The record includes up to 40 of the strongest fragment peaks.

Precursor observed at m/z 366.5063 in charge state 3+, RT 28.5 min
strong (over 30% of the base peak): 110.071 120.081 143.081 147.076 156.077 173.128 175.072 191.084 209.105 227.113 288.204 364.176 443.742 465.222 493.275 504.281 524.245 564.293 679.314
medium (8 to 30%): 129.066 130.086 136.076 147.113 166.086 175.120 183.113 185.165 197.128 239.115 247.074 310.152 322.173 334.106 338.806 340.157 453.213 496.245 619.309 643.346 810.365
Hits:
1. LSSMDVTHAH, 0.99
Modified residues: none; Elemental formula: C45H72N14O16S; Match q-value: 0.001; Protein: Glycine N-acyltransferase (GLYAT, Q6IB77); Organism: Homo sapiens; Cleavage: one end was not made by the enzyme; Stretches of unproven order: L1-S3
What each peak is:
110.071	immonium H
156.077	y_1
173.128	a_2
183.113	b_2-H2O
209.105	y_2-H2O
227.113	y_2
310.152	internal-THA
334.106	internal-SMD
340.157	y_6^2
364.176	y_3
453.213	internal-DVTH
465.222	y_4
564.293	y_5
679.314	y_6
810.365	y_7

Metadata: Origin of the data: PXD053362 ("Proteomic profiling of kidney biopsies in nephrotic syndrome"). The sample was taken from Homo sapiens. Digestion protease: trypsin. Data were collected with HCD fragmentation on Orbitrap Exploris 480.